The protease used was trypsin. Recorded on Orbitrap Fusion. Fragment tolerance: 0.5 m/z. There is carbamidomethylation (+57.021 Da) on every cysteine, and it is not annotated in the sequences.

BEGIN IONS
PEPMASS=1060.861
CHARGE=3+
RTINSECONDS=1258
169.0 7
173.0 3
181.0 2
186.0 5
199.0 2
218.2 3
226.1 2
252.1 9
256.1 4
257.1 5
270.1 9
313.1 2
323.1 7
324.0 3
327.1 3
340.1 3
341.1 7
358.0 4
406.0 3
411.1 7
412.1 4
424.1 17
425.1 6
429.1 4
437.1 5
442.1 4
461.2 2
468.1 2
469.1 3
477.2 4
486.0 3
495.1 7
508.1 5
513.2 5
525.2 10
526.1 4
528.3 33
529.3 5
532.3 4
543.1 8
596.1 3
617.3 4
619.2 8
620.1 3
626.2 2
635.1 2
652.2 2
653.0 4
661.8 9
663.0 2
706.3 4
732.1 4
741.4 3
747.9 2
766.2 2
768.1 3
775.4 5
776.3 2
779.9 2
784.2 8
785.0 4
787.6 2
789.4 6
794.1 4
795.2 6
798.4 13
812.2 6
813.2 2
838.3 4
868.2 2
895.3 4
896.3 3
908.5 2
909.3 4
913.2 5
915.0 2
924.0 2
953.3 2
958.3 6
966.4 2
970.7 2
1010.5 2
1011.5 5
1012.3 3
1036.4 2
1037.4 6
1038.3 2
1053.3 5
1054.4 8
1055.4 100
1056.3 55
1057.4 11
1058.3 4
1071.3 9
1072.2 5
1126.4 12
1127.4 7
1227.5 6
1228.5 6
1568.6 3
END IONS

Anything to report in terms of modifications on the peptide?
None to report.

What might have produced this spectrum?
NAATAGGPTATGTPTAATTPATATAPPEISAGGEAK, 99%

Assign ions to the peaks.
b2 (186.0); b3 (257.1); b4 (358.0); b5-H2O (411.1); b5 (429.1); b6-H2O (468.1); b6 (486.0); b7-H2O (525.2); y11++ (528.3); b7 (543.1); y7 (619.2); y7 isotope (620.1); a10 or y17++ (784.2); b10-NH3 (795.2); b19-H2O++ (798.4); b10 (812.2); b10 isotope (813.2); b11 (913.2); b12-NH3 (953.3); y10 (958.3); b13-H2O (1053.3); b25-H2O++ or b13-NH3 (1054.4); y11 (1055.4); y11 isotope (1056.3); b13 (1071.3); b13 isotope (1072.2); y12 (1126.4); y12 isotope (1127.4); y13 (1227.5); y13 isotope (1228.5)

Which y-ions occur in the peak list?
y7, y10, y11, y12 and y13.